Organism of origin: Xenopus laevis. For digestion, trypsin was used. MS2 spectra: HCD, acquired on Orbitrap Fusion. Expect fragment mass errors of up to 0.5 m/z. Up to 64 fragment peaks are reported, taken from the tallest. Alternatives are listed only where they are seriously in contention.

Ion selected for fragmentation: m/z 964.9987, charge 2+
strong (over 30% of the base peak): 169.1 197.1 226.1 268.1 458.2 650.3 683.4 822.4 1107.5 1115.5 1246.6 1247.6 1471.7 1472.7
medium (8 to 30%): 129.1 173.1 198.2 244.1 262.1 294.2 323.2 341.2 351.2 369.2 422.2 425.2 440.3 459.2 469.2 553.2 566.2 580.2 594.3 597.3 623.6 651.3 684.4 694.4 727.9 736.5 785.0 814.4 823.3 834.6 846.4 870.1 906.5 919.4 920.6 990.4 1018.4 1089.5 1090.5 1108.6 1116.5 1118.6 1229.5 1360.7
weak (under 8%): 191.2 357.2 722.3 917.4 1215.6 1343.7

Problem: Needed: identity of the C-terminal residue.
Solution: Alanine, i.e. A.

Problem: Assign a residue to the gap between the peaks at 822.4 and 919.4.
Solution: A difference of 97.0 is observed; it matches proline (P), residue mass 97.1.

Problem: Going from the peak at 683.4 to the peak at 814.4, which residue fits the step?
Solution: The residue mass of methionine (M) is 131.0, which matches the gap of 131.0.

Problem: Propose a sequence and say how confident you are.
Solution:
1) GAKPDQPQPPVMPQPVATA [secure]

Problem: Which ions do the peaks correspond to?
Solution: 191.2 (y2); 262.1 (y3); 458.2 (y5); 683.4 (y7); 814.4 (y8); 1107.5 (y11); 129.1 (b2); 469.2 (b5); 597.3 (b6); 694.4 (b7); 822.4 (b8); 919.4 (b9); 1115.5 (b11); 1246.6 (b12); 1343.7 (b13); 1471.7 (b14); 736.5 (b14^2); 785.0 (b15^2); 834.6 (b16^2); 870.1 (b17^2); 920.6 (b18^2); 173.1 (y2-18); 244.1 (y3-18); 440.3 (y5-18); 1089.5 (y11-18); 580.2 (b6-17); 1229.5 (b12-17); 459.2 (y5 13C); 684.4 (y7 13C); 823.3 (b8 13C); 1108.6 (y11 13C); 1116.5 (b11 13C); 1247.6 (b12 13C); 1472.7 (b14 13C)

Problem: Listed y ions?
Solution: y2, y3, y5, y7, y8 and y11.

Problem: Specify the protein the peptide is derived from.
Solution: Small ribosomal subunit protein uS3B (rps3-b, P47835), residues 228 to 246; number of other genes with the same peptide: 1.

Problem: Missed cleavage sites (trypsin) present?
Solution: None.

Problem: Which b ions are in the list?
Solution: b2, b5, b6, b7, b8, b9, b11, b12, b13, b14, b15, b16, b17 and b18.